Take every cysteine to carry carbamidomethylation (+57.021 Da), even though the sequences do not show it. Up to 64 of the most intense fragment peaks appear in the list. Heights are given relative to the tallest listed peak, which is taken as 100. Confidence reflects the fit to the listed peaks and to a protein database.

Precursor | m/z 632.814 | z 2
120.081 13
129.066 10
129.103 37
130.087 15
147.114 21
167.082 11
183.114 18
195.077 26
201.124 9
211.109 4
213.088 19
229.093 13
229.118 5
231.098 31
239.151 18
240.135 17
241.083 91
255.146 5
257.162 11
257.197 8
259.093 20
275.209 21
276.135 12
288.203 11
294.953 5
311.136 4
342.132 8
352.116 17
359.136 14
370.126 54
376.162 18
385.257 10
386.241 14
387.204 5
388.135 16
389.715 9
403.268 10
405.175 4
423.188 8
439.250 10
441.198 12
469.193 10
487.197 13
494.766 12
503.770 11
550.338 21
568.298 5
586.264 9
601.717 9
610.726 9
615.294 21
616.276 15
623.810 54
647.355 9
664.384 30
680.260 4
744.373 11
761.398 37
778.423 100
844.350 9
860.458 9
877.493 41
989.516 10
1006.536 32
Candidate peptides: {"EEEVNNFQKK": 0.99}
Theoretical neutral mass: 1263.6095 Da
Source protein: Septin-11 (SEPTIN11, Q9NVA2)
Position in protein: 389-398
Species: Homo sapiens
Matched peaks:
120.081 13 F immonium
129.066 10 ?
129.103 37 y_1-H2O+
130.087 15 y_1-NH3+
147.114 21 y_1+
167.082 11 ?
183.114 18 ?
195.077 26 ?
201.124 9 int(EV-CO)
211.109 4 int(EV-H2O)
213.088 19 ?
229.093 13 int(NN)
229.118 5 int(EV)
231.098 31 a_2+
239.151 18 ?
240.135 17 ?
241.083 91 b_2-H2O+
255.146 5 ?
257.162 11 int(QK)
257.197 8 y_2-H2O+
259.093 20 b_2+
275.209 21 y_2+
276.135 12 int(FQ)
288.203 11 ?
294.953 5 ?
311.136 4 ?
342.132 8 ?
352.116 17 ?
359.136 14 ?
370.126 54 b_3-H2O+
376.162 18 int(NNF)
385.257 10 y_3-H2O+
386.241 14 y_3-NH3+
387.204 5 ?
388.135 16 b_3+
389.715 9 y_6++
403.268 10 y_3+
405.175 4 ?
423.188 8 ?
439.250 10 y_7++
441.198 12 ?
469.193 10 b_4-H2O+
487.197 13 ?
494.766 12 y_8-H2O++
503.770 11 y_8++
550.338 21 y_4+
568.298 5 y_9++
586.264 9 ?
601.717 9 ?
610.726 9 ?
615.294 21 ?
616.276 15 ?
623.810 54 prec-H2O++
647.355 9 y_5-NH3+
664.384 30 y_5+
680.260 4 ?
744.373 11 ?
761.398 37 y_6-NH3+
778.423 100 y_6+
844.350 9 b_7-H2O+
860.458 9 y_7-NH3+
877.493 41 y_7+
989.516 10 y_8-NH3+
1006.536 32 y_8+

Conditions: The sample comes from Homo sapiens. Fragmented by HCD.